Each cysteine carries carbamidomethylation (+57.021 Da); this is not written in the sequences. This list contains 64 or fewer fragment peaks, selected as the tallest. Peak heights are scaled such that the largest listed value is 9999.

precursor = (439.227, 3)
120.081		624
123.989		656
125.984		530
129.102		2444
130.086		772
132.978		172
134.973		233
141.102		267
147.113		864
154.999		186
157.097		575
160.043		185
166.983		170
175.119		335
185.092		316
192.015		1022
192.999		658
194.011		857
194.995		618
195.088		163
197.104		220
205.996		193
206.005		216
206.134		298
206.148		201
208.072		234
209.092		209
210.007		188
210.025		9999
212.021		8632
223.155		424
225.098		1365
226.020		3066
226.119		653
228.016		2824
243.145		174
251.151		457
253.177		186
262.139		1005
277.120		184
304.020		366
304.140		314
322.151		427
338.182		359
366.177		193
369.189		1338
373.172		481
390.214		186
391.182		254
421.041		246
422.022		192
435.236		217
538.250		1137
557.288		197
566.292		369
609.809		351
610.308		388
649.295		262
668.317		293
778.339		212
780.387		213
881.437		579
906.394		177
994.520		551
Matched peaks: {"147.113": "y1", "262.139": "y2", "391.182": "y3", "538.250": "y4", "780.387": "y6", "881.437": "y7", "994.520": "y8", "566.292": "y9^2+", "609.809": "y10^2+", "185.092": "b2", "322.151": "b3", "435.236": "b4", "129.102": "y1-H2O", "130.086": "y1-NH3", "373.172": "y3-H2O", "557.288": "y9-H2O^2+", "304.140": "b3-H2O", "157.097": "a2", "120.081": "imm F", "610.308": "y10^2+ isotope"}
Assignment: PSHLTNKFEDK, very high
PTMs: none
Formula: C58H90N16O19
Bonds covered: 9 of 10
Organism: Homo sapiens
Residues whose order the peaks leave open: N6-K7

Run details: Sample from Homo sapiens. Sample details: material: oocyte (single cell); time: metaphase II; treatment: in vitro maturation. Cleaved with trypsin. The spectra come from Q Exactive HF, and fragmentation was by HCD.